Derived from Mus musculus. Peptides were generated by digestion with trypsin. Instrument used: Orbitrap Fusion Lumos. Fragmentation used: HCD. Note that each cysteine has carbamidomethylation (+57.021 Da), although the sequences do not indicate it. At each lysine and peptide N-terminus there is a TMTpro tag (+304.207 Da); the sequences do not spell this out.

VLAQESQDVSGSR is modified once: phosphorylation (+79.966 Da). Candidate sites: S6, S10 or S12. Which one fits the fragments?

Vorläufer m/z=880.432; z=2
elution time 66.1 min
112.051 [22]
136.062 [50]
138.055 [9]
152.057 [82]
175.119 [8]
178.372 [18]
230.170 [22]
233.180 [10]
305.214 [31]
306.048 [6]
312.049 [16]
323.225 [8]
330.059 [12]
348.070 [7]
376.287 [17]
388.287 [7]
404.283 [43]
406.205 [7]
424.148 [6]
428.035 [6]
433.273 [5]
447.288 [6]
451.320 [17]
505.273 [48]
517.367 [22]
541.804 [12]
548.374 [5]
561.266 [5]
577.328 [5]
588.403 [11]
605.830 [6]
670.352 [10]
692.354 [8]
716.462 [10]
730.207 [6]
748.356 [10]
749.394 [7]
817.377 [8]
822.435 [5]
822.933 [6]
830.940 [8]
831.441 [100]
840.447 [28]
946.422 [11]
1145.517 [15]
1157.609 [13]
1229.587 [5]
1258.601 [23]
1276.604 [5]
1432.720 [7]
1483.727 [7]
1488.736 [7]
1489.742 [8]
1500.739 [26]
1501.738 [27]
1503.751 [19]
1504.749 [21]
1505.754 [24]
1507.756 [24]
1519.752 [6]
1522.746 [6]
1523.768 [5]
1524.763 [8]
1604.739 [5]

The ion evidence from y4 at 406.205, y5 at 505.273 and y7 at 748.356 matches a modified S6 and not a modification on S10. Checked against y4 at 406.205, y5 at 505.273 and y7 at 748.356: S6 fits, no fit for S12. The modified site is S6, giving VLAQES(ph)QDVSGSR.

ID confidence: very strong
Fragment ions:
mz,ion
831.441,parent-H3PO4++
505.273,y5
404.283,b1
305.214,cleaved tag
1258.601,y12-H3PO4
517.367,b2
376.287,a1
1145.517,y11-H3PO4
1157.609,b8-H3PO4
946.422,y9-H3PO4
588.403,b3
716.462,b4
748.356,y7
817.377,y8-H3PO4
175.119,y1
406.205,y4